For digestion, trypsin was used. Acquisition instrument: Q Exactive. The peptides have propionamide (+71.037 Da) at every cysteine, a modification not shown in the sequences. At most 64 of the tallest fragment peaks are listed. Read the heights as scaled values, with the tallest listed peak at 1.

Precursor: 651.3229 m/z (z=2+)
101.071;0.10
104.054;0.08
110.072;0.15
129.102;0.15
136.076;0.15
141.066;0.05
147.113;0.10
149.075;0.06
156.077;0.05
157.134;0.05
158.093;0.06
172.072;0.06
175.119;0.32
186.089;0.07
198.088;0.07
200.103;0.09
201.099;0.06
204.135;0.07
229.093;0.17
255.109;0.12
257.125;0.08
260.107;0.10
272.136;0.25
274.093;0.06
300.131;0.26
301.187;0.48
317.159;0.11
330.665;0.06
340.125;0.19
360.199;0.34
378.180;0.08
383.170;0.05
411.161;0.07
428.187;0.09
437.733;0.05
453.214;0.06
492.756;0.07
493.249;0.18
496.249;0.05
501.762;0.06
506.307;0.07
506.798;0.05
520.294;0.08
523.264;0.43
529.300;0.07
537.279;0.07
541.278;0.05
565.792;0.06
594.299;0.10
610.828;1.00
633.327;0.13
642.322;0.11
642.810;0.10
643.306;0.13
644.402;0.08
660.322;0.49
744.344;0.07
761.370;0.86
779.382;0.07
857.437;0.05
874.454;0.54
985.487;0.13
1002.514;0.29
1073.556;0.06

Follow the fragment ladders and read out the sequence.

The precursor at m/z 651.3229, charge 2+, has a neutral mass of 1300.631 Da.

In the y series, reading runs from the C-terminus and begins at water plus a proton (19.018):
y1 175.119: +156.101 = R
y3 360.199: +185.080 = a gap, perhaps A + N, or G + Q
y4 523.264: +163.065 = Y
y5 660.322: +137.058 = H
y6 761.370: +101.048 = T
y7 874.454: +113.084 = L/I
y8 1002.514: +128.060 = Q
y9 1073.556: +71.042 = A
From the last y ion up to MH+: 228.08 = a gap, perhaps M + P, or N + N

b ladder as read from the N-terminus, with a proton (1.007) as the base:
b 172.072: +171.065 = a gap, perhaps G + N
b 229.093: +57.021 = G
b 300.131: +71.038 = A
b 428.187: +128.056 = Q
b 541.278: +113.091 = L/I
b 642.322: +101.044 = T
b 779.382: +137.060 = H

So far the sequence reads [171.065]GAQLTHY[185.080]R, with masses in place of the unread parts. L is written for L/I.

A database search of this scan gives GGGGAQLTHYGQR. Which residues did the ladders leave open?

The gap of 171.065 is GGG, calculated 171.064.
The gap of 185.080 is GQ, calculated 185.080.
Peptide mass: 1300.627 Da (calculated).

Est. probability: 0.99
Peaks accounted for: 175.12 [y1 +R], 360.20 [y3 +GQ], 523.26 [y4 +Y], 660.32 [y5 +H], 761.37 [y6 +T], 874.45 [y7 +L], 437.73 [y7^2], 1002.51 [y8 +Q], 501.76 [y8^2], 1073.56 [y9 +A], 537.28 [y9^2], 565.79 [y10^2 +G], 594.30 [y11^2 +G], 172.07 [b3 +GGG], 229.09 [b4 +G], 300.13 [b5 +A], 428.19 [b6 +Q], 541.28 [b7 +L], 642.32 [b8 +T], 779.38 [b9 +H], 158.09 [y1-NH3], 744.34 [y6-NH3], 985.49 [y8-NH3], 492.76 [y8-H2O^2], 493.25 [y8-NH3^2], 411.16 [b6-NH3], 201.10 [a4], 272.14 [a5], 642.81 [precursor-NH3^2], 186.09 [internal GQ], 200.10 [internal AQ], 257.13 [internal GAQ], 101.07 [imm Q], 110.07 [imm H], 136.08 [imm Y], 643.31 [precursor-NH3^2 iso1]